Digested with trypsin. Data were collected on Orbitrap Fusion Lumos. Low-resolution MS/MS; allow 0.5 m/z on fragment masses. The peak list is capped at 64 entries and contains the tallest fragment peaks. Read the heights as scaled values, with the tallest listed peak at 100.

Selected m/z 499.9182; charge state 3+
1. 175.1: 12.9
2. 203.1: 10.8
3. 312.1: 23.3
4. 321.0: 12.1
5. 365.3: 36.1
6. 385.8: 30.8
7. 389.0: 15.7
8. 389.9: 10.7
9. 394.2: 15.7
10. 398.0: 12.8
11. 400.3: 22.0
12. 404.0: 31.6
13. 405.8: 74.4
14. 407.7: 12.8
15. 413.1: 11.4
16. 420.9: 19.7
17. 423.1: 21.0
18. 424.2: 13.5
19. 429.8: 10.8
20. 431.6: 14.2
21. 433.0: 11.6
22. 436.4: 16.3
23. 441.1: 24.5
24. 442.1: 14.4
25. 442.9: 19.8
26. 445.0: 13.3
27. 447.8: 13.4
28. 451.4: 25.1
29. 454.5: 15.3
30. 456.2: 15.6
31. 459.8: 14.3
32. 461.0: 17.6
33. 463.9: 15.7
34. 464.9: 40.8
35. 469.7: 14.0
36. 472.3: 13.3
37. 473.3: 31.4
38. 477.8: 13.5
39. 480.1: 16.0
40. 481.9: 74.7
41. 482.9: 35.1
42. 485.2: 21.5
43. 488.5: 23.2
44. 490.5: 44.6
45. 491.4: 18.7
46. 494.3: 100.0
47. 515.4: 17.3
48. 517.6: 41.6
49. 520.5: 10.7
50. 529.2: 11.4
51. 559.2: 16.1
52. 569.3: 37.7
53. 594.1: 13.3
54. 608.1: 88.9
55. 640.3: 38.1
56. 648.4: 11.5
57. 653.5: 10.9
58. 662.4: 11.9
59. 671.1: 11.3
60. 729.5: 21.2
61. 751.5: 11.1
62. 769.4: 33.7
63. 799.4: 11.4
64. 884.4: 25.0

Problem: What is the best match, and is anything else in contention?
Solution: TREKVDEAQEHR - 0.99

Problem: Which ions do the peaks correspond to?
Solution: 175.1 -> y(1); 312.1 -> y(2); 365.3 -> b(6)++; 429.8 -> b(7)++; 441.1 -> y(3); 442.9 -> y(7)++; 529.2 -> b(9)++; 569.3 -> y(4); 640.3 -> y(5); 653.5 -> b(11)-H2O++; 662.4 -> b(11)++; 769.4 -> y(6); 884.4 -> y(7)

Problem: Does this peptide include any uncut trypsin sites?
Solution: After R2 and K4; 2 in total.